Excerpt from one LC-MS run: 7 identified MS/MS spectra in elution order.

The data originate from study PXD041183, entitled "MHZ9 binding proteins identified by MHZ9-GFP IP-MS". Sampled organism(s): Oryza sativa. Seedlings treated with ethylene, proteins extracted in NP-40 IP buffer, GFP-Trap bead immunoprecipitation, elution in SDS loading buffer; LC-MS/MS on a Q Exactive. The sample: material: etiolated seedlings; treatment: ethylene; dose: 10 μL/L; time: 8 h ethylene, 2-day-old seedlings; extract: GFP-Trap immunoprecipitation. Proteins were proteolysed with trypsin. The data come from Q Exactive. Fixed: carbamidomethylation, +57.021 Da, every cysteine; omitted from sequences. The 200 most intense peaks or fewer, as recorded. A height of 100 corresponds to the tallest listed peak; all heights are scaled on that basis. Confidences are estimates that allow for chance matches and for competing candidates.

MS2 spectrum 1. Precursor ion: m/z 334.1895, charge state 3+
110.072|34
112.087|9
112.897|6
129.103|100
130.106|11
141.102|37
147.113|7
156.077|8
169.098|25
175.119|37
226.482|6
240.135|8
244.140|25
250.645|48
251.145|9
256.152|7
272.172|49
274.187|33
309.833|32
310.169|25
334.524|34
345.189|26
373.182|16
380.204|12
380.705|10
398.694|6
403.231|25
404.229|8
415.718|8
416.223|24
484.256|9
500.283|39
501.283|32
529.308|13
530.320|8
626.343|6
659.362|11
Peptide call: RSEKPEVR - very strong
Theoretical neutral mass: 999.5461 Da | Intensity explained: 34% | Bonds covered: 6 of 7
Fragment matches: y1 175.119, y2 274.187, y3 403.231, y4 500.283, y4²⁺ 250.645, b2 244.140, b3 373.182, b4-NH3 484.256, a3 345.189, imm. R-NH3 112.087, y4²⁺ 13C 251.145

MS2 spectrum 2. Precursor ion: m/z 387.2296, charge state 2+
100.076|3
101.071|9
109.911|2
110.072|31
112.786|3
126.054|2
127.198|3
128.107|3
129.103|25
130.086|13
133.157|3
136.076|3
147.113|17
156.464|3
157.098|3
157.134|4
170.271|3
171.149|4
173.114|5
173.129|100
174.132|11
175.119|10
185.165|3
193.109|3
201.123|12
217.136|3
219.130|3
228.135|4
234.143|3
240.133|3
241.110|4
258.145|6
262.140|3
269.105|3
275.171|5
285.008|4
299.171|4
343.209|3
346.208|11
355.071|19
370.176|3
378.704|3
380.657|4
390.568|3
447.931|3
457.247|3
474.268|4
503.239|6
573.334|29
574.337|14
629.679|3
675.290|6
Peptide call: TVVQAQK - strong
Theoretical neutral mass: 772.4443 Da | Intensity explained: 61% | Bonds covered: 5 of 6
Fragment matches: y1 147.113, y2 275.171, y3 346.208, y4 474.268, y5 573.334, b2 201.123, y1-H2O 129.103, y1-NH3 130.086, y2-NH3 258.145, a2 173.129, int VQ 228.135, int VQA 299.171, imm. Q 101.071, a2 13C 174.132, y5 13C 574.337

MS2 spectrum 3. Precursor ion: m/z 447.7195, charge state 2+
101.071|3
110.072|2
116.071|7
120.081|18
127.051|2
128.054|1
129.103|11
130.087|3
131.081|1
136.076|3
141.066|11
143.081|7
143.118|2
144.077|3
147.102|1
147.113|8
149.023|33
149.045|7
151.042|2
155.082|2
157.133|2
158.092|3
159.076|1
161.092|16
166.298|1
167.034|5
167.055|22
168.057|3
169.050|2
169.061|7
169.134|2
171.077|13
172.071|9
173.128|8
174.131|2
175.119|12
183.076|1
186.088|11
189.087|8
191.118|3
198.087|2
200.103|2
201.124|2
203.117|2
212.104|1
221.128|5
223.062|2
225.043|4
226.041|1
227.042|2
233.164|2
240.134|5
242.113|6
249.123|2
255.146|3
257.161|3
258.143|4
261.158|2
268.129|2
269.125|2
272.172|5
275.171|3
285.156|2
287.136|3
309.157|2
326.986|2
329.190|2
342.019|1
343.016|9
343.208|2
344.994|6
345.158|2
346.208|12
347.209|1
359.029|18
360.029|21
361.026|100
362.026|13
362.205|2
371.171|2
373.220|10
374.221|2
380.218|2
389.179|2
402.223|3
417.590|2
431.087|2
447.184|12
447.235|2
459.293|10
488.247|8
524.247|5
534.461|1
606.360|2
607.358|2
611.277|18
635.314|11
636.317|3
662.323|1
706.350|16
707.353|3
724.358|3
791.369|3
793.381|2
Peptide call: TSAFDTPR - very strong
Theoretical neutral mass: 893.4243 Da | Intensity explained: 22% | Bonds covered: 7 of 7
Fragment matches: y1 175.119, y2 272.172, y3 373.220, y4 488.247, y5 635.314, y6 706.350, y7 793.381, b2 189.087, y1-NH3 158.092, y2-NH3 255.146, y5-H2O²⁺ 309.157, b2-H2O 171.077, b3-H2O 242.113, b4-H2O 389.179, a2 161.092, imm. F 120.081, y3 13C 374.221, y5 13C 636.317, y6 13C 707.353

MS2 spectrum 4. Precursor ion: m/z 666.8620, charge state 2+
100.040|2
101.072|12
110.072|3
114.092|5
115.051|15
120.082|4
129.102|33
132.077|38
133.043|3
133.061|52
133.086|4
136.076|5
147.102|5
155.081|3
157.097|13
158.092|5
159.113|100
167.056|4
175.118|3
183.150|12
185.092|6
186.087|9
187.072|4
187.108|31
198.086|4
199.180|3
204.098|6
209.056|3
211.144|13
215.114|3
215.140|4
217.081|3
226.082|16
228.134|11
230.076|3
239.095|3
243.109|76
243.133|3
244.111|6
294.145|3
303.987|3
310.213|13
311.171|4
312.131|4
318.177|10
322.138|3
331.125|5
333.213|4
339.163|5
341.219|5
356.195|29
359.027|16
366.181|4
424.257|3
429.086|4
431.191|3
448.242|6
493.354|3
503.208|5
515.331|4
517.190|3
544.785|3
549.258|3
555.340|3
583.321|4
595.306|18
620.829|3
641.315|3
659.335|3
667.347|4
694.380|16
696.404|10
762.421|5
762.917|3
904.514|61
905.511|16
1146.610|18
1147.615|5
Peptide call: SVGGQPIVFDSVK - very strong
Theoretical neutral mass: 1331.7085 Da | Intensity explained: 50% | Bonds covered: 6 of 12
Fragment matches: y3 333.213, y4 448.242, y5 595.306, y6 694.380, y8 904.514, y11 1146.610, b2 187.108, y1-H2O 129.102, a2 159.113, int GGQ 243.109, int PIV 310.213, imm. Q 101.072, imm. F 120.082, int GGQ 13C 244.111, y8 13C 905.511, y11 13C 1147.615

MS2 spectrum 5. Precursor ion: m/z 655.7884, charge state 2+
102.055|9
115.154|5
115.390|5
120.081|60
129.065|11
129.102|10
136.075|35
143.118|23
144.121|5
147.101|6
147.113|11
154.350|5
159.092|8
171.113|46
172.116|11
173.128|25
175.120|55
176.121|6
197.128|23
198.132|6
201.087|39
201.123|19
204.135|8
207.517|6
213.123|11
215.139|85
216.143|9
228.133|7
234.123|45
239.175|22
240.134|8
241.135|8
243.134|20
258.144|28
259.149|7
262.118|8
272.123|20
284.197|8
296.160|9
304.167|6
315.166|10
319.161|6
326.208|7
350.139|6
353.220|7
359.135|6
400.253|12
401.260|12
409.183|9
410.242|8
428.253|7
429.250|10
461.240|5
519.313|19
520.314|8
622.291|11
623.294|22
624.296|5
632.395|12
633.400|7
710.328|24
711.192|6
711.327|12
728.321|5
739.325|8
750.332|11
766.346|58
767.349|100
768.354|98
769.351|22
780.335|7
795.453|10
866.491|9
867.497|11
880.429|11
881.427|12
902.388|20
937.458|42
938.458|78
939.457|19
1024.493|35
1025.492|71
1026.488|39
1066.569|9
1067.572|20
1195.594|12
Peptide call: NFFYYDAADGK - very strong
Theoretical neutral mass: 1309.5615 Da | Intensity explained: 13% | Bonds covered: 7 of 10
Fragment matches: y1 147.113, y2 204.135, y3 319.161, y5 461.240, y7 739.325, y8 902.388, b2 262.118, b3 409.183, y1-H2O 129.102, a2 234.123, imm. F 120.081, imm. Y 136.075

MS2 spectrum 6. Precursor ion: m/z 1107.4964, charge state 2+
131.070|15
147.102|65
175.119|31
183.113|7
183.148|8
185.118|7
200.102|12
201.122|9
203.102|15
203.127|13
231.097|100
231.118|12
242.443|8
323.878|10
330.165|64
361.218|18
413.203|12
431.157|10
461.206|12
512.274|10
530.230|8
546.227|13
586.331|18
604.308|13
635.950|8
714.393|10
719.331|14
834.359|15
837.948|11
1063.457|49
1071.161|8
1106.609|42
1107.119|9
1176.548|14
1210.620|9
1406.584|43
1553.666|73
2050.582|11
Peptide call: TEVMSIFDDLTQDDQDSVR - very strong
Theoretical neutral mass: 2212.9794 Da | Intensity explained: 56% | Bonds covered: 11 of 18
Fragment matches: y1 175.119, y3 361.218, y5 604.308, y6 719.331, y7 834.359, y9 1063.457, y10 1176.548, y13 1553.666, b2 231.097, b3 330.165, b4 461.206, b5-H2O 530.230, a2 203.102, int SI-H2O 183.113, int SI 201.122, int VM 231.118

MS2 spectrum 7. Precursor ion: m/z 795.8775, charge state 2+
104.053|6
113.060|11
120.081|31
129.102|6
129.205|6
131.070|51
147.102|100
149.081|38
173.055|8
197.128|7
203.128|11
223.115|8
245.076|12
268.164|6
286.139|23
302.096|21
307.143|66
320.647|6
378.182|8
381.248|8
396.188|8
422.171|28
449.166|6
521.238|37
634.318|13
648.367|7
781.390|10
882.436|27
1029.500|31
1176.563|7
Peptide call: IGDEFFTFIVDCK - very strong
Theoretical neutral mass: 1589.7436 Da | Intensity explained: 56% | Bonds covered: 9 of 12
Fragment matches: y2 307.143, y3 422.171, y4 521.238, y5 634.318, y6 781.390, y7 882.436, y8 1029.500, y9 1176.563, b3 286.139, y1-H2O 129.102, int GD 173.055, int DE 245.076, int GDE 302.096, int FFT-H2O 378.182, int FFT 396.188, int GDEF 449.166, imm. F 120.081